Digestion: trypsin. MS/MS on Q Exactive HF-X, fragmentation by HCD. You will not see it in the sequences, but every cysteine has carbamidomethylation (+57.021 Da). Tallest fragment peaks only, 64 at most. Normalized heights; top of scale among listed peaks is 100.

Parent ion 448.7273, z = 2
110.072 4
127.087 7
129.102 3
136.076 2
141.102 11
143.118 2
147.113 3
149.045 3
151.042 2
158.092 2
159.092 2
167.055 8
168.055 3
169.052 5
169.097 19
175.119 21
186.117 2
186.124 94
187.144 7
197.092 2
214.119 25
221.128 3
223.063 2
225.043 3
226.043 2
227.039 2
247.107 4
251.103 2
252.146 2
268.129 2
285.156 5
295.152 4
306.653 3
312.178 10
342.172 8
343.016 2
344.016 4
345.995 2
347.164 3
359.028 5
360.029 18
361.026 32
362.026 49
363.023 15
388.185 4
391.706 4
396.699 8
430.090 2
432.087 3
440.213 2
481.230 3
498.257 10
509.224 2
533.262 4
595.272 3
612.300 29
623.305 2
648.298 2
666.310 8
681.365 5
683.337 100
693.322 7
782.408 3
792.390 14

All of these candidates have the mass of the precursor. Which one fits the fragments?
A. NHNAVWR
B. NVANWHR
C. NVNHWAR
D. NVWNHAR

NVANWHR, listed as B. Matched b and y ions stand at 3 for A, 11 for B, 7 for C and 6 for D.

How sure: 99%
Fragment annotation:
110.072 → immonium H
158.092 → y1-17
159.092 → immonium W
175.119 → y1
186.124 → a2
197.092 → b2-17
214.119 → b2
268.129 → b3-17
285.156 → b3
295.152 → y2-17
306.653 → y4^2
312.178 → y2
342.172 → y5^2
391.706 → y6^2
440.213 → precursor-17^2
481.230 → y3-17
498.257 → y3
509.224 → int. ANWH
595.272 → y4-17
612.300 → y4
666.310 → y5-17
683.337 → y5
782.408 → y6